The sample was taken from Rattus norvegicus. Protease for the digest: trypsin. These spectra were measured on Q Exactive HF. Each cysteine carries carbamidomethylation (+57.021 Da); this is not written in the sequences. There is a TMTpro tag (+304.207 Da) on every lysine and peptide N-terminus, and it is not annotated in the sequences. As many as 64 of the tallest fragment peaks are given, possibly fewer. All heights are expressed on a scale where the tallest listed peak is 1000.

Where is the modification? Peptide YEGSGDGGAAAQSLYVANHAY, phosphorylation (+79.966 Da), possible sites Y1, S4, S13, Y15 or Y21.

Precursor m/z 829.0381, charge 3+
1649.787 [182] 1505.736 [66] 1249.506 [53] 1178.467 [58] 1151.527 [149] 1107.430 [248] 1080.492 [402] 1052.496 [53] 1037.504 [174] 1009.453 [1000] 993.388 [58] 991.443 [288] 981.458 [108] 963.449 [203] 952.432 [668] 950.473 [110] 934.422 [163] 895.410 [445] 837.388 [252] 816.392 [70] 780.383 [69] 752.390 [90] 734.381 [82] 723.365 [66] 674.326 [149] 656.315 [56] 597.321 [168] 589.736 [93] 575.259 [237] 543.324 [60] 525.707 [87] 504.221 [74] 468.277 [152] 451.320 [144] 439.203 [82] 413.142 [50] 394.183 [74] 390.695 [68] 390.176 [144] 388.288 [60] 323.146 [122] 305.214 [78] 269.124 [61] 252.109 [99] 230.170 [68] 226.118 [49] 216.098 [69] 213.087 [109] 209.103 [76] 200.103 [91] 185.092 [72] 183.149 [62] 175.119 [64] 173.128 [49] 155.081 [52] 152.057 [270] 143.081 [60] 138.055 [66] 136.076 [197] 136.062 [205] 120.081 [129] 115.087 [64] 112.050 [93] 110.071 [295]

Modification at S4 explains b1 at 468.277 and b2 at 597.321; modification at Y1 does not. S4 accounts for b6 at 993.388, y9 at 1037.504 and b8 at 1107.430, which S13 cannot do. There is a fit between y7 at 837.388, y9 at 1037.504 and b8 at 1107.430 and S4, and none between y7 at 837.388, y9 at 1037.504 and b8 at 1107.430 and Y15. So it is S4: YEGS(+79.97)GDGGAAAQSLYVANHAY.

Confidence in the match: almost certain
Marked peaks:
imm H 110.071
AA-CO internal 115.087
imm Y 136.076
AA internal 143.081
AQ internal 200.103
HA internal 209.103
QS internal 216.098
NH internal 252.109
whole tag 305.214
ANH internal 323.146
y3 390.176
ANHA internal 394.183
b1 468.277
y4 504.221
y5 575.259
b2 597.321
y6 674.326
b4-H3PO4 723.365
b5-H3PO4 780.383
y7 837.388
b6-H3PO4 895.410
y8 950.473
b7-H3PO4 952.432
b6 993.388
b8-H3PO4 1009.453
y9 1037.504
b9-H3PO4 1080.492
b8 1107.430
b10-H3PO4 1151.527
b9 1178.467
b10 1249.506